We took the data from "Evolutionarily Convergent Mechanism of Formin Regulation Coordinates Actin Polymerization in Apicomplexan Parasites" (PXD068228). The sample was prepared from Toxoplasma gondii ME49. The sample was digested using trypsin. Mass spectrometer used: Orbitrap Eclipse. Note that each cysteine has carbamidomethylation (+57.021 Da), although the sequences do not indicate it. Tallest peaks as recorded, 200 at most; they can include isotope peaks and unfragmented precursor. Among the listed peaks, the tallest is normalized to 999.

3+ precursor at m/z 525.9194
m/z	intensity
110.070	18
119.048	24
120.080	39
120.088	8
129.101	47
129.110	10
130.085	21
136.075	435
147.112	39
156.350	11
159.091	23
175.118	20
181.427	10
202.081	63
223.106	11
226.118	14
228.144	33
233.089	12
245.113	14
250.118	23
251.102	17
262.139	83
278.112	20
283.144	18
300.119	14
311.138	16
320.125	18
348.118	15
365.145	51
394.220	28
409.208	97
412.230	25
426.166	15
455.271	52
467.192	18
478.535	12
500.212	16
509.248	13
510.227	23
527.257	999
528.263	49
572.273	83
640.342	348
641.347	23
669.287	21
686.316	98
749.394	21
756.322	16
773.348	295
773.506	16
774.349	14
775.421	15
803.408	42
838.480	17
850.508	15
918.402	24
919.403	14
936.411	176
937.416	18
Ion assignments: 147.112 (y1 +K); 262.139 (y2 +D); 409.208 (y3 +F); 572.273 (y4 +Y); 686.316 (y5 +N); 773.348 (y6 +S); 936.411 (y7 +Y); 228.144 (b2 +RA); 412.230 (b4 +PS); 640.342 (b6 +DI); 803.408 (b7 +Y); 129.101 (y1-H2O); 130.085 (y1-NH3); 245.113 (y2-NH3); 669.287 (y5-NH3); 756.322 (y6-NH3); 918.402 (y7-H2O); 394.220 (b4-H2O); 509.248 (b5-H2O); 510.227 (b5-NH3); 202.081 (internal SN); 250.118 (internal NY-CO); 251.102 (internal YS); 278.112 (internal NY); 283.144 (internal YF-CO); 300.119 (internal PSD); 311.138 (internal YF); 365.145 (internal YSN); 426.166 (internal YFD); 120.080 (imm. F); 136.075 (imm. Y); 641.347 (b6 13C); 774.349 (y6 13C); 919.403 (y7-H2O 13C); 937.416 (y7 13C)
Proposed peptides:
1. RAPSDIYSNYFDK (0.99)
Modified residues: none
Formula: C71H102N18O23
Theoretical neutral mass: 1574.7365 Da
Intensity explained: 62%
Protein: Heat shock protein 90, putative (TGME49_244560, A0A125YHZ8)
Position in protein: 409-421
Observed mass: 1574.736 Da